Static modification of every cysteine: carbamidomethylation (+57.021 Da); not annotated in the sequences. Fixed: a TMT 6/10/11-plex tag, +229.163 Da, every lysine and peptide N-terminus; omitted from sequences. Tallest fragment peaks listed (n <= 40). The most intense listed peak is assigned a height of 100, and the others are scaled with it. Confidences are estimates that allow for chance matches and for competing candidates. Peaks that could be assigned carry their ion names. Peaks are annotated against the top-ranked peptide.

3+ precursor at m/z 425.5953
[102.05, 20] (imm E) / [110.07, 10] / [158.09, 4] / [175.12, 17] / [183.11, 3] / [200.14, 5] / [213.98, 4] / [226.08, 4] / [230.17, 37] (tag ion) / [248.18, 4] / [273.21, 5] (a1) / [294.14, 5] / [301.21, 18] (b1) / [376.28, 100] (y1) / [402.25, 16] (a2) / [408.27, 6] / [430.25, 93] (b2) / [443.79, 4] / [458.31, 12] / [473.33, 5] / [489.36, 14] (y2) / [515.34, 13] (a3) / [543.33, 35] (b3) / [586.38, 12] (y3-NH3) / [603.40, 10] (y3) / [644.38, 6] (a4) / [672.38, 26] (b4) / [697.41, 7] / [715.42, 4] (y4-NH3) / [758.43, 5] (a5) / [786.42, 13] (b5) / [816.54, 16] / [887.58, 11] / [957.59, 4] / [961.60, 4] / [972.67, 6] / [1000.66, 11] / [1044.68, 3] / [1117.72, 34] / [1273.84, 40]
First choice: AEIENIK
ID confidence: confident, 99%
Modifications: only the fixed ones | Molecular formula: C51[13C]8H101N11[15N]2O17 | Precursor mass error: -0.5 ppm | Share of listed intensity explained: 66% | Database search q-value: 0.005 | Order taken from the database: none

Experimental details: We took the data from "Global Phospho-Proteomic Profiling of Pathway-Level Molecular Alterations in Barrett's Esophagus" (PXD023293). The biological source of the sample is Homo sapiens. Sample conditions: material: esophageal biopsy; multiplexed: Barrett's esophagus, paired adjacent normal and non-Barrett's control biopsies. Proteins were proteolysed with trypsin. Instrument: Q Exactive HF-X. Processing: isotope clusters collapsed and converted to charge 1; other peaks left as measured.